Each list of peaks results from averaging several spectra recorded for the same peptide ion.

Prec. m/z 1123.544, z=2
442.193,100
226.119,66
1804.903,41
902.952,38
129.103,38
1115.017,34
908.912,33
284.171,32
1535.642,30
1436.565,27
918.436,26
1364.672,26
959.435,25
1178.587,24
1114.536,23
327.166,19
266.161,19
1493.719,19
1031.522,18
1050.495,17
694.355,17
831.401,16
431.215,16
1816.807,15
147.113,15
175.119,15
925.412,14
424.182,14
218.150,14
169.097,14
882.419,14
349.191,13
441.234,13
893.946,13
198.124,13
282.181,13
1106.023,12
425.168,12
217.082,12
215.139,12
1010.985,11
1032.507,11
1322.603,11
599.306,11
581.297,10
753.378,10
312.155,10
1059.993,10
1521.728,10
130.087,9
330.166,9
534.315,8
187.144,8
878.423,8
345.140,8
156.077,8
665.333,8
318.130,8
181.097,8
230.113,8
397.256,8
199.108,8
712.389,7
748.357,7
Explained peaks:
147.113 → y1
284.171 → y2
397.256 → y3
534.315 → y4
831.401 → y6
918.436 → y7
1031.522 → y8
1178.587 → y9
1364.672 → y10
1493.719 → y11
1804.903 → y14
902.952 → y14(2+)
1010.985 → y16(2+)
226.119 → b2
327.166 → b3
442.193 → b4
753.378 → b7
882.419 → b8
925.412 → b15(2+)
1050.495 → b17(2+)
129.103 → y1-H2O
130.087 → y1-NH3
266.161 → y2-H2O
893.946 → y14-H2O(2+)
424.182 → b4-H2O
425.168 → b4-NH3
198.124 → a2
1114.536 → precursor-H2O(2+)
181.097 → internal PT-H2O
187.144 → internal TL-CO
199.108 → internal PT
215.139 → internal TL
217.082 → internal TD
230.113 → internal QT
345.140 → internal QTD
441.234 → internal PTLE
Best hit: PQTDPTLEWFLSHC[Carbamidomethyl]HIHK
Estimated probability: 0.99
PTMs: carbamidomethylation on C14; Molecular formula: C102H148N28O28S; Protein match: DNA-binding transcriptional dual regulator CRP (crp, P0ACJ8); Protein positions: 6-23; Taxon: Escherichia coli

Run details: The sample under study is from Escherichia coli. Frag. method: HCD.